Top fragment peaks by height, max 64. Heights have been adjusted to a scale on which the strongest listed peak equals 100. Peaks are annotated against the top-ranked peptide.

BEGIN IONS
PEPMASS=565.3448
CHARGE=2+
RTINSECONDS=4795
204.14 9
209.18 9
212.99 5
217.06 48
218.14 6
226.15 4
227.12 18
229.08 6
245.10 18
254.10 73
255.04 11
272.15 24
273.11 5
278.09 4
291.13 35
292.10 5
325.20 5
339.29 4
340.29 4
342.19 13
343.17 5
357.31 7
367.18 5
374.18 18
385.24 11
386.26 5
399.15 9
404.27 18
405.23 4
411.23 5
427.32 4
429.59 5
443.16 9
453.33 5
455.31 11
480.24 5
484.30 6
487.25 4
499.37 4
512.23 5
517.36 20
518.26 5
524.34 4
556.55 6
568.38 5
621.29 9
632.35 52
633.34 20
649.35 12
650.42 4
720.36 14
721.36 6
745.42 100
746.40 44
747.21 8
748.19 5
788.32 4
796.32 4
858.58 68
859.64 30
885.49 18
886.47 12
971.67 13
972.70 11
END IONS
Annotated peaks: 204.14 y_2, 254.10 b_3-H2O, 272.15 b_3, 291.13 y_3, 357.31 a_4, 367.18 b_4-H2O, 385.24 b_4, 404.27 y_4, 405.23 y_4 13C, 480.24 b_5-H2O, 499.37 y_5-H2O, 517.36 y_5, 518.26 y_5 13C, 632.35 y_6, 633.34 y_6 13C, 745.42 y_7, 746.40 y_7 13C, 858.58 y_8, 859.64 y_8 13C, 971.67 y_9
Candidates:
- GTLLLDLLSGK (prob. 50%)
- GTILLDLLSGK (prob. 50%)
The I/L forms fit the peaks equally well.
Observed mass: 1128.675 Da

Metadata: Sample origin: Arabidopsis thaliana. The enzyme used for digestion was trypsin. Acquisition details: instrument Orbitrap Fusion, fragmentation HCD. MS2 resolution: low (0.5 m/z tolerance).